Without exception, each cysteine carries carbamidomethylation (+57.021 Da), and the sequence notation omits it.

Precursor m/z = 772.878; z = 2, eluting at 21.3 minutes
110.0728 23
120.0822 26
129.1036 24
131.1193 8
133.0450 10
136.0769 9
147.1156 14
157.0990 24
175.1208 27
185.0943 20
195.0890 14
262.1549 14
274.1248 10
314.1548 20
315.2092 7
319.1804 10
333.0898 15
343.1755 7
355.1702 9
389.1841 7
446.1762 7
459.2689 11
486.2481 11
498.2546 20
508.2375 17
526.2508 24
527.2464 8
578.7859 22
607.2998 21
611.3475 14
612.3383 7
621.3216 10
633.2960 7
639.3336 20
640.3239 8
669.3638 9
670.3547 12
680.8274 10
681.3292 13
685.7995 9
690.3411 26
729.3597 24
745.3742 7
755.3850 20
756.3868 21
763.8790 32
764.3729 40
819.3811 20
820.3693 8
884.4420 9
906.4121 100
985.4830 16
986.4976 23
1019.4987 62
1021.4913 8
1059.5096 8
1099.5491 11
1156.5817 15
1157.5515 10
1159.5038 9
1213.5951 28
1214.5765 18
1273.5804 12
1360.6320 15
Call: SPFGHLSEGFSHSR
Match confidence: 99%
PTMs: none | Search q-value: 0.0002 | Protein: Sequestosome-1 (SQSTM1, Q13501) | Measured neutral mass: 1543.741 Da
Ion assignments:
- y8, 906.4121
- y9, 1019.4987
- prec-NH3++, 764.3729
- prec-H2O++, 763.8790
- y11, 1213.5951
- y1, 175.1208
- y6, 690.3411
- imm. F, 120.0822
- b5, 526.2508
- a2, 157.0990
- y13++, 729.3597
- imm. H, 110.0728
- y10++, 578.7859
- y11++, 607.2998
- y7, 819.3811
- b2, 185.0943
- b6, 639.3336
- b3-H2O, 314.1548
- a5, 498.2546
- b5-H2O, 508.2375
- y12, 1360.6320
- y10, 1156.5817
- int GH, 195.0890
- y2, 262.1549
- y12++ iso1, 681.3292
- y4, 486.2481
- y12++, 680.8274
- b6-H2O, 621.3216
- b13++, 685.7995
- b10, 1059.5096
- b12-H2O++, 633.2960
- b4, 389.1841

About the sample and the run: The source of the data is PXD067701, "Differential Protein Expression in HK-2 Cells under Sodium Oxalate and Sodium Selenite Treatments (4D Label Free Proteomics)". Source organism: Homo sapiens. Conditions of this sample: strain: HK-2; material: cells; treatment: sodium oxalate. Peptides were produced with trypsin as the protease. Fragment spectra were generated by HCD and measured on Q Exactive.